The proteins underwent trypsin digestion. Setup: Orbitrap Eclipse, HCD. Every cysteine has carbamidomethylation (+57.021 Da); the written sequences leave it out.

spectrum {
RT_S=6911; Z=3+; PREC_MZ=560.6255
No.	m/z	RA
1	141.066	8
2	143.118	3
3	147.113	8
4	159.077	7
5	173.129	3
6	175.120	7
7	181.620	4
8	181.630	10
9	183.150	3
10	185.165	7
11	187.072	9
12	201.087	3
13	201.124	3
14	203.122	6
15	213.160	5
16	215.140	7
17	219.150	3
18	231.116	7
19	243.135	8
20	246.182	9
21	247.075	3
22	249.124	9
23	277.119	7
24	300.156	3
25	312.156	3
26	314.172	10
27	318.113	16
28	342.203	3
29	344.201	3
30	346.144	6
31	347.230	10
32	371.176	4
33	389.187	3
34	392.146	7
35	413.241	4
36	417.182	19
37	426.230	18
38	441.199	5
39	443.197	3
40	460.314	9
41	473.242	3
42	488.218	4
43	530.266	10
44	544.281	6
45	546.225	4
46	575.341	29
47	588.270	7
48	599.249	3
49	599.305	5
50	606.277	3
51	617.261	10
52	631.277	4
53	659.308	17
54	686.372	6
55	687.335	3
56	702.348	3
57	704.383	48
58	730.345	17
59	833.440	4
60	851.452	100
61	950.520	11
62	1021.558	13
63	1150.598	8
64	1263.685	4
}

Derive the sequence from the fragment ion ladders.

The uncharged mass of the precursor at m/z 560.6255 (3+) is 1678.855 Da.

For the y series, read from the C-terminus and start from water plus a proton (19.018):
y1 147.113: +128.095 = K
y2 246.182: +99.069 = V
y3 347.230: +101.048 = T
y4 460.314: +113.084 = L/I
y5 575.341: +115.027 = D
y6 704.383: +129.042 = E
y7 851.452: +147.069 = F
y8 950.520: +99.068 = V
y9 1021.558: +71.038 = A
y10 1150.598: +129.040 = E
y11 1263.685: +113.087 = L/I
Between the last y ion and the whole peptide (MH+): 416.18 = unidentified residues

Starting from a proton (1.007), the b series reads from the N-terminus:
b 187.072: +186.065 = a gap, perhaps W, or A + D, or E + G
b 318.113: +131.041 = M
b 417.182: +99.069 = V
b 530.266: +113.084 = L/I
b 659.308: +129.042 = E
b 730.345: +71.037 = A

These singly charged ions give only part of the sequence: <186.065>MVLEAVFEDLTVK. L is written for L/I.

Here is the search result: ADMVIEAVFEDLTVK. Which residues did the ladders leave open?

AD weighs 186.064, for the gap of 186.065.
Peptide mass: 1678.849 Da (calculated).

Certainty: 0.99
Ion assignments: y1 = 147.113; y2 = 246.182; y3 = 347.230; y4 = 460.314; y5 = 575.341; y6 = 704.383; y7 = 851.452; y7²⁺ = 426.230; y8 = 950.520; y9 = 1021.558; y10 = 1150.598; y11 = 1263.685; b2 = 187.072; b3 = 318.113; b4 = 417.182; b5 = 530.266; b6 = 659.308; b7 = 730.345; y6-H2O = 686.372; y7-H2O = 833.440; a2 = 159.077; a4 = 389.187; a7 = 702.348; int. TV-CO = 173.129; int. VI-CO = 185.165; int. EA = 201.087; int. TV = 201.124; int. MV-CO = 203.122; int. VI = 213.160; int. LT = 215.140; int. MV = 231.116; int. IE = 243.135; int. DM = 247.075; int. FE-CO = 249.124; int. FE = 277.119; int. EAV = 300.156; int. IEA = 314.172; int. VIE = 342.203; int. MVI = 344.201; int. DMV = 346.144; int. FED = 392.146; int. VIEA = 413.241; int. MVIE = 473.242